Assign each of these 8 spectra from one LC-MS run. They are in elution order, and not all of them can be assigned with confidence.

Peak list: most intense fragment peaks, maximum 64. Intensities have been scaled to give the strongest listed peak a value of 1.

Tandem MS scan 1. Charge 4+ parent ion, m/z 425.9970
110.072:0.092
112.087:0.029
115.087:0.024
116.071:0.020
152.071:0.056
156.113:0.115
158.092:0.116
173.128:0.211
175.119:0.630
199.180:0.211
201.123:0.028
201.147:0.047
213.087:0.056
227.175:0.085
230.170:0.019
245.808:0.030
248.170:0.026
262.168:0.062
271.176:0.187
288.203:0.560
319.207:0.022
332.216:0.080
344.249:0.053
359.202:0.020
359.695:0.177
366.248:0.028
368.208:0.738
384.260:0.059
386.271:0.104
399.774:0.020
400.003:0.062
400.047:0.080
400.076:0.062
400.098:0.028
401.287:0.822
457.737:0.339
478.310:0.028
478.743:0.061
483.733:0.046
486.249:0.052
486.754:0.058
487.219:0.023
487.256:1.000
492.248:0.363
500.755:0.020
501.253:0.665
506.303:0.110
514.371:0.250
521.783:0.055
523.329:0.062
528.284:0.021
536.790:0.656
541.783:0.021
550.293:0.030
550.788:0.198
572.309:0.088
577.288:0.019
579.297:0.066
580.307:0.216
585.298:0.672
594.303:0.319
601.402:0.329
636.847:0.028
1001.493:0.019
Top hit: no confident match
Precursor neutral mass: 1699.959 Da

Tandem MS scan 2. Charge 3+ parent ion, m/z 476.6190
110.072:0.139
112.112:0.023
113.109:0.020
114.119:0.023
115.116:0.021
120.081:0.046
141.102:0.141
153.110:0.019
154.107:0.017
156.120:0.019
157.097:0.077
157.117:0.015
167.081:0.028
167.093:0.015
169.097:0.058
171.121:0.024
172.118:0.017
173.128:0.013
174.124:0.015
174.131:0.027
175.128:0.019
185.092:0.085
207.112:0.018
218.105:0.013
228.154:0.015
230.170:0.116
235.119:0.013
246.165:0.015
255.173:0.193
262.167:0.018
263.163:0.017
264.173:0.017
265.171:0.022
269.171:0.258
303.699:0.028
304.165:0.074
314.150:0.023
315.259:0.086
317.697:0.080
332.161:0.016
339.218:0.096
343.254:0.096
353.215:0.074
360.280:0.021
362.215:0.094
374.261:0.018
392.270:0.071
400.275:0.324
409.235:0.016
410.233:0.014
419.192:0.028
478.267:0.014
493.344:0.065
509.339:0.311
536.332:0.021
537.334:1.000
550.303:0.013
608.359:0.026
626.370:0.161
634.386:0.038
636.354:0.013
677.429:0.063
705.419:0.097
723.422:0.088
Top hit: no confident match
Precursor neutral mass: 1426.835 Da

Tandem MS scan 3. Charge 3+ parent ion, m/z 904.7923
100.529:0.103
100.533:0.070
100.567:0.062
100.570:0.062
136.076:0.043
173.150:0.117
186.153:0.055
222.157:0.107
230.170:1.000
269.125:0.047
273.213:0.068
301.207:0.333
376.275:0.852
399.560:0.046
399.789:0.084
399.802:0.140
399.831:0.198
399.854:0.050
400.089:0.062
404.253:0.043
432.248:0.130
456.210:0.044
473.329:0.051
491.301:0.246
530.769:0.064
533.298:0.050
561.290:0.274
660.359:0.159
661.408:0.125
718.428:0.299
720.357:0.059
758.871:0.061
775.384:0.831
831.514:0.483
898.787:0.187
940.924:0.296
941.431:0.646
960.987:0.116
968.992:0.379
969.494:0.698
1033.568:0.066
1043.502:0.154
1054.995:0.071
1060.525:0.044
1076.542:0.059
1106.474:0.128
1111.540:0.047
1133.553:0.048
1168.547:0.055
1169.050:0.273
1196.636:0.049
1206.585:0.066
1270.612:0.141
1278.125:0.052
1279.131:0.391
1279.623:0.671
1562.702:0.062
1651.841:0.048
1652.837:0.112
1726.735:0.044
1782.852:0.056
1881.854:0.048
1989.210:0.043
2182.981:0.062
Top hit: [+229.1629]-AMEVDERPTEQYSDIGGLDK[+229.1629] as its M+1 isotope (likely) / [+229.1629]-AMEVDERPTEQ[+0.9840]YSDIGGLDK[+229.1629] (unlikely)
The 1 Da shift has two readings: isotope or deamidation.
Precursor neutral mass: 2711.355 Da (M+1 peak)
Interpreted peaks (best match): [(136.076, "imm(Y)"), (230.170, "tag ion"), (273.213, "a1"), (301.207, "b1"), (376.275, "y1"), (404.253, "a2"), (432.248, "b2"), (456.210, "int(PTEQ)"), (491.301, "y2"), (530.769, "b7++"), (533.298, "a3"), (561.290, "b3"), (660.359, "b4"), (661.408, "y4"), (718.428, "y5"), (775.384, "b5"), (831.514, "y6"), (898.787, "prec-NH3+++"), (940.924, "b14++"), (941.431, "b14++ isotope"), (968.992, "y15++"), (969.494, "y15++ isotope"), (1033.568, "y8"), (1043.502, "b7-NH3"), (1060.525, "b7"), (1168.547, "b19++"), (1169.050, "b19++ isotope"), (1196.636, "y9"), (1651.841, "y13"), (1652.837, "y13 isotope")]

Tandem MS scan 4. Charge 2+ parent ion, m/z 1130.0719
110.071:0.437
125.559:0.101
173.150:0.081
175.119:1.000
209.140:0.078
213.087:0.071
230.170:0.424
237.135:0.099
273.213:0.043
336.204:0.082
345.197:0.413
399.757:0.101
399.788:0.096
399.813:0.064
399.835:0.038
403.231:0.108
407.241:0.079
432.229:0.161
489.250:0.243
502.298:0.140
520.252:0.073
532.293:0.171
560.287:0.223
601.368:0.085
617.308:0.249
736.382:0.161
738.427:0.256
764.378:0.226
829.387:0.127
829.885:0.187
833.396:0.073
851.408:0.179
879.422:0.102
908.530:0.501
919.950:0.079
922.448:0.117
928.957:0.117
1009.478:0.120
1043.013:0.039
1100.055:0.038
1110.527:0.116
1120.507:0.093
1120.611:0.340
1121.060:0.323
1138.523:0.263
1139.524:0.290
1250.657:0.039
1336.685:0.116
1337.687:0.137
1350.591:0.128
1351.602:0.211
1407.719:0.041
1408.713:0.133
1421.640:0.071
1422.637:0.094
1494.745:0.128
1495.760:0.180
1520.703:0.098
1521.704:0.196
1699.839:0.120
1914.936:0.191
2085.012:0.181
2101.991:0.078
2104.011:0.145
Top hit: [+229.1629]-DSGAGFSASEPDAVHVVLDR as its M+1 isotope (confident)
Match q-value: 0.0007; Precursor neutral mass: 2258.129 Da (M+1 peak)
Interpreted peaks: [(110.071, "imm(H)"), (175.119, "y1"), (209.140, "int(VH-CO)"), (213.087, "int(PD)"), (230.170, "tag ion"), (237.135, "int(VH)"), (336.204, "int(VHV)"), (345.197, "b1"), (403.231, "y3"), (407.241, "int(AVHV)"), (432.229, "b2"), (489.250, "b3"), (502.298, "y4"), (520.252, "int(PDAVH)"), (532.293, "a4"), (560.287, "b4"), (601.368, "y5"), (617.308, "b5"), (736.382, "a6"), (738.427, "y6"), (764.378, "b6"), (829.387, "b15++"), (829.885, "b15++ isotope"), (833.396, "b7-H2O"), (851.408, "b7"), (908.530, "y8"), (922.448, "b8"), (1009.478, "b9"), (1110.527, "a10"), (1120.507, "b10-H2O"), (1120.611, "y10"), (1121.060, "prec-NH3++"), (1138.523, "b10"), (1139.524, "b10 isotope"), (1336.685, "y12"), (1337.687, "y12 isotope"), (1350.591, "b12"), (1351.602, "b12 isotope"), (1407.719, "y13"), (1408.713, "y13 isotope"), (1421.640, "b13"), (1422.637, "b13 isotope"), (1494.745, "y14"), (1495.760, "y14 isotope"), (1520.703, "b14"), (1521.704, "b14 isotope")]

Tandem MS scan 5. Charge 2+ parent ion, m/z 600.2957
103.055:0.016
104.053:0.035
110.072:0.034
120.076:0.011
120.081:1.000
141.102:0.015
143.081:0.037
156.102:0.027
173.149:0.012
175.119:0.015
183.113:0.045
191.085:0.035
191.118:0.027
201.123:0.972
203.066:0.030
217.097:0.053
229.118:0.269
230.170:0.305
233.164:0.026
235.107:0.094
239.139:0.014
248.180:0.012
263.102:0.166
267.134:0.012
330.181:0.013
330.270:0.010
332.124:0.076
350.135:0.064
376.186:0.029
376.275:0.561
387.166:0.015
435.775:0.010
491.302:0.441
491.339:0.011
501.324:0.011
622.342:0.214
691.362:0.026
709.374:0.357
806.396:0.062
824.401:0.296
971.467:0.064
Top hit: DLFDSMDK[+229.1629] (confident)
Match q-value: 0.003; Precursor neutral mass: 1198.577 Da
Interpreted peaks: [(104.053, "imm(M)"), (120.081, "imm(F)"), (201.123, "a2"), (203.066, "int(DS)"), (229.118, "b2"), (230.170, "tag ion"), (235.107, "int(FD-CO)"), (263.102, "int(FD)"), (332.124, "int(FDS-H2O)"), (350.135, "int(FDS)"), (376.186, "b3"), (376.275, "y1"), (491.302, "y2"), (622.342, "y3"), (691.362, "y4-H2O"), (709.374, "y4"), (806.396, "y5-H2O"), (824.401, "y5"), (971.467, "y6")]

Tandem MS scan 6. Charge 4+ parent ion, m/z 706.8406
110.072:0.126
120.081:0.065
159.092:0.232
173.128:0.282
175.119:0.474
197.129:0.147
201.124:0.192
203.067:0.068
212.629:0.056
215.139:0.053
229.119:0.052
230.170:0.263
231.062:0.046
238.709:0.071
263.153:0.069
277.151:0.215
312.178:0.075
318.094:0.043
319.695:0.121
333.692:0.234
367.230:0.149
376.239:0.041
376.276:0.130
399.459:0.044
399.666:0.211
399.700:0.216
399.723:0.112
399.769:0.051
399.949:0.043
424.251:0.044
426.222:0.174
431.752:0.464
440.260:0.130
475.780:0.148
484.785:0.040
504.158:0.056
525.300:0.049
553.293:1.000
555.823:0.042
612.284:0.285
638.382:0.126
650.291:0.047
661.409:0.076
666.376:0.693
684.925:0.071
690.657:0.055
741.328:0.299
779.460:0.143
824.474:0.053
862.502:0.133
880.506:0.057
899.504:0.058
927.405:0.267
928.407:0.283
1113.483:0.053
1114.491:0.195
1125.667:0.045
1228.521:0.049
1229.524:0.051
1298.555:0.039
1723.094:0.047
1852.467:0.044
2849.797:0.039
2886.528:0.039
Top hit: [+229.1629]-HGEIITVLDDSDANWWEGENHR as its M+2 isotope (probable)
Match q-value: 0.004; Precursor neutral mass: 2823.333 Da (M+2 peak)
Interpreted peaks: [(110.072, "imm(H)"), (159.092, "imm(W)"), (173.128, "int(TV-CO)"), (175.119, "y1"), (197.129, "int(IT-H2O)"), (201.124, "int(TV)"), (203.067, "int(DS)"), (212.629, "b2++"), (215.139, "int(IT)"), (229.119, "int(LD)"), (230.170, "tag ion"), (231.062, "int(DD)"), (277.151, "b3++"), (312.178, "y2"), (318.094, "int(DDS)"), (333.692, "b4++"), (367.230, "b1"), (424.251, "b2"), (426.222, "y3"), (431.752, "b6-H2O++"), (525.300, "a3"), (553.293, "b3"), (612.284, "y5"), (638.382, "a4"), (666.376, "b4"), (741.328, "y6"), (779.460, "b5"), (862.502, "b6-H2O"), (880.506, "b6"), (927.405, "y7"), (928.407, "y7 isotope"), (1113.483, "y8"), (1114.491, "y8 isotope"), (1298.555, "y10")]

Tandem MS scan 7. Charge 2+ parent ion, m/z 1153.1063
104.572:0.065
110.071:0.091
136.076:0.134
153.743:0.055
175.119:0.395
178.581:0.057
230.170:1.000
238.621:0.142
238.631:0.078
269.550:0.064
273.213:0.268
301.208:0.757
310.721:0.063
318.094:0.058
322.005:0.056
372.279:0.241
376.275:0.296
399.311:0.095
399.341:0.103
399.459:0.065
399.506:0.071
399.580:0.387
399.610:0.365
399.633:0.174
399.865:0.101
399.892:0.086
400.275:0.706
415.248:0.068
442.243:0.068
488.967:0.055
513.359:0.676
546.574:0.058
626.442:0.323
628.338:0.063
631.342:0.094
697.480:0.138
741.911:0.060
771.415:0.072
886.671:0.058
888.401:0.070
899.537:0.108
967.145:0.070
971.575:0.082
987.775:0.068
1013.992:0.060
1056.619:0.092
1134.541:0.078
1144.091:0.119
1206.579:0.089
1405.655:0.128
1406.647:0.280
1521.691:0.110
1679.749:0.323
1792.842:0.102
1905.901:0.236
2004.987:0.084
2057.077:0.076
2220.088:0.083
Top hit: [+229.1629]-AVLLASDAEAC[+57.0215]TLEEVVER as its M+1 isotope (confident)
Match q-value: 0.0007; Precursor neutral mass: 2304.198 Da (M+1 peak)
Interpreted peaks: [(175.119, "y1"), (230.170, "tag ion"), (273.213, "a1"), (301.208, "b1"), (372.279, "a2"), (400.275, "b2"), (513.359, "b3"), (626.442, "b4"), (631.342, "y5"), (697.480, "b5"), (899.537, "b7"), (1134.541, "y9"), (1144.091, "prec-NH3++"), (1405.655, "y12"), (1406.647, "y12 isotope")]

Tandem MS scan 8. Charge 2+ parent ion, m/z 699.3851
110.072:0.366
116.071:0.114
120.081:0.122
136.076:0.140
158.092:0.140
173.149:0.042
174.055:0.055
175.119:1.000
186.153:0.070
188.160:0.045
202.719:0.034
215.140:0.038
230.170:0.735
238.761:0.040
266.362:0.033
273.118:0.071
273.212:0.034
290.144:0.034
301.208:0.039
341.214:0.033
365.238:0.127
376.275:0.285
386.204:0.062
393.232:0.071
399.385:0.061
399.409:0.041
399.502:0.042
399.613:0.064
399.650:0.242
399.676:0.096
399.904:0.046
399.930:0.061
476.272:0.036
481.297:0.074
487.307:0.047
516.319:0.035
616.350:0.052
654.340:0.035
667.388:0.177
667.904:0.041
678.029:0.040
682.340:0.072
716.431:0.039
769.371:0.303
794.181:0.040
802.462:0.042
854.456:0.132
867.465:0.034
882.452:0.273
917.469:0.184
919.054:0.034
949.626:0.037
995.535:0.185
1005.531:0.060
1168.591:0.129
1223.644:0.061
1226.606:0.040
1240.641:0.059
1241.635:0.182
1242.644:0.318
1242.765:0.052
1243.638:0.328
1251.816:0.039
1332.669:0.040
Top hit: [+229.1629]-YAW[+31.9898]SILLDR (probable)
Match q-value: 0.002; Precursor neutral mass: 1396.756 Da
Interpreted peaks: [(136.076, "imm(Y)"), (158.092, "y1-NH3"), (175.119, "y1"), (230.170, "tag ion"), (273.118, "y2-NH3"), (290.144, "y2"), (365.238, "a1"), (386.204, "y3-NH3"), (393.232, "b1"), (516.319, "y4"), (654.340, "a3"), (682.340, "b3"), (716.431, "y6"), (769.371, "b4"), (854.456, "a5"), (882.452, "b5"), (917.469, "y7-NH3"), (995.535, "b6"), (1005.531, "y8"), (1223.644, "b8")]

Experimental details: The specimen is from Rattus norvegicus. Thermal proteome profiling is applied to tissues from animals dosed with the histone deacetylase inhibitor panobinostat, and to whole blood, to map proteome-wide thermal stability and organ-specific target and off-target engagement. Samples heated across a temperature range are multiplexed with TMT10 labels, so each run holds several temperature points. Digest: trypsin. For these measurements the instrument was Q Exactive and fragmentation was done by HCD.